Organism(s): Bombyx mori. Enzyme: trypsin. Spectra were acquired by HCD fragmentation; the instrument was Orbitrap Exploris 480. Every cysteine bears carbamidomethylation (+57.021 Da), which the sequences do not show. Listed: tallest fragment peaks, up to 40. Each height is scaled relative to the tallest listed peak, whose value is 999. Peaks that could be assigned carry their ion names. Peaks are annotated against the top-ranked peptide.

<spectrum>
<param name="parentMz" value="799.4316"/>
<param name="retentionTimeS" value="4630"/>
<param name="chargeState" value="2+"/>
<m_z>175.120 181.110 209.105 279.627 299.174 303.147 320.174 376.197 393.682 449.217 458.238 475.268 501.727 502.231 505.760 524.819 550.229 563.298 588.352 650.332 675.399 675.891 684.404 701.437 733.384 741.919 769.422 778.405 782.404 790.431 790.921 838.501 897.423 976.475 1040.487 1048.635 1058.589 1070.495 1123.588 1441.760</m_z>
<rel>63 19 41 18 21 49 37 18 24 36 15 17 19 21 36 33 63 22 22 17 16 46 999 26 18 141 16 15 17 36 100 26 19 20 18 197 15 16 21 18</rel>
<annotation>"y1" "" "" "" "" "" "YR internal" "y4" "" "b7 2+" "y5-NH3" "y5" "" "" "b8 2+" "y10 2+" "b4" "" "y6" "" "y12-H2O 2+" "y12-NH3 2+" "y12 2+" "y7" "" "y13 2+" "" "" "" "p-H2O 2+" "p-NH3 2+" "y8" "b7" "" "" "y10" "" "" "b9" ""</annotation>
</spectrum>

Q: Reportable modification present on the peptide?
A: Nope.

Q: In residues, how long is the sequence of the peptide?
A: A total of 14 residues.

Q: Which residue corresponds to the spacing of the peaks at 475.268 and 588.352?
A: With a residue mass of 113.084, leucine or isoleucine (L/I) matches the gap of 113.084.

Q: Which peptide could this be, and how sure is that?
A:
#1 DDYRPLHLIVGSGR | very strong, 99%

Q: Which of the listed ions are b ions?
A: b4, b7, b8 and b9.

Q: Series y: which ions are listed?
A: y1, y4, y5, y6, y7, y8, y10, y12 and y13.

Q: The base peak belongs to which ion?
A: The ion observed at m/z 684.404 is y12 2+. It represents the last 12 residues (YRPLHLIVGSGR), charge 2+.

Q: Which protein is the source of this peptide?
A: EGF-like domain-containing protein (692651, A0A8R2R6E2), residues 603 to 616; the same sequence is also encoded elsewhere (other genes: 1).